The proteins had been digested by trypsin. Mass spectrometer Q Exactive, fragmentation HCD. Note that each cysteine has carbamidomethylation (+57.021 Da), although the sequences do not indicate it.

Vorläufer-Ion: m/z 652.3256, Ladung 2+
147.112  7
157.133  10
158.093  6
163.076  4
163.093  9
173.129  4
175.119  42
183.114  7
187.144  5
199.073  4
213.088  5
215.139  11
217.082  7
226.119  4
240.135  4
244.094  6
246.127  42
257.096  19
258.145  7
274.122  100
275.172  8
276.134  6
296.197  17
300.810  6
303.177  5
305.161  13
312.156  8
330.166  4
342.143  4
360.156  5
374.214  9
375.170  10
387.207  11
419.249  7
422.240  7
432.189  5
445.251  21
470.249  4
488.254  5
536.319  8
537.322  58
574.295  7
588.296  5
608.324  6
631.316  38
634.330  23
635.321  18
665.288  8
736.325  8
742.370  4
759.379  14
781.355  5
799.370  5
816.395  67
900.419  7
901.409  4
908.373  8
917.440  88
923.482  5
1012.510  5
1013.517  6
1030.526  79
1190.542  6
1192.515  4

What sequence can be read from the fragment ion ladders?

A precursor at m/z 652.3256 with charge 2+ means a neutral mass of 1302.637 Da.

y-ion ladder, read starting at the C-terminus, from H2O plus a proton (19.018):
y1 175.119: +156.101 = R
y2 303.177: +128.058 = Q
y3 374.214: +71.037 = A
y4 445.251: +71.037 = A
y5 574.295: +129.044 = E
y6 631.316: +57.021 = G
y7 759.379: +128.063 = Q
y8 816.395: +57.016 = G
y9 917.440: +101.045 = T
y10 1030.526: +113.086 = L/I
Gap from the last y ion to MH+: 273.12 = a gap (could be C(+57.02) + L/I, or S + W, in either order)

b series from the N-terminal end, starting value H+ (1.007):
b2 274.122: +273.115 = a gap (could be C(+57.02) + L/I, or S + W, in either order)
b3 387.207: +113.085 = L/I
b4 488.254: +101.047 = T

Sequence with mass gaps: <273.115>LTGQGEAAQR. Each L may be isoleucine.

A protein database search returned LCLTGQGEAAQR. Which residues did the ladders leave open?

LC(cam) weighs 273.115, for the gap of 273.115.
Total: 1302.635 Da calculated, 1302.637 Da from the precursor.

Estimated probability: 99%
Fragment annotation: 158.093: y(1)-NH3; 175.119: y(1); 187.144: internal LT-CO; 215.139: internal LT; 246.127: a(2); 274.122: b(2); 303.177: y(2); 374.214: y(3); 375.170: internal CLT; 387.207: b(3); 432.189: internal CLTG; 445.251: y(4); 488.254: b(4); 574.295: y(5); 631.316: y(6); 759.379: y(7); 799.370: y(8)-NH3; 816.395: y(8); 900.419: y(9)-NH3; 917.440: y(9); 1012.510: y(10)-H2O; 1013.517: y(10)-H2O M+1; 1030.526: y(10)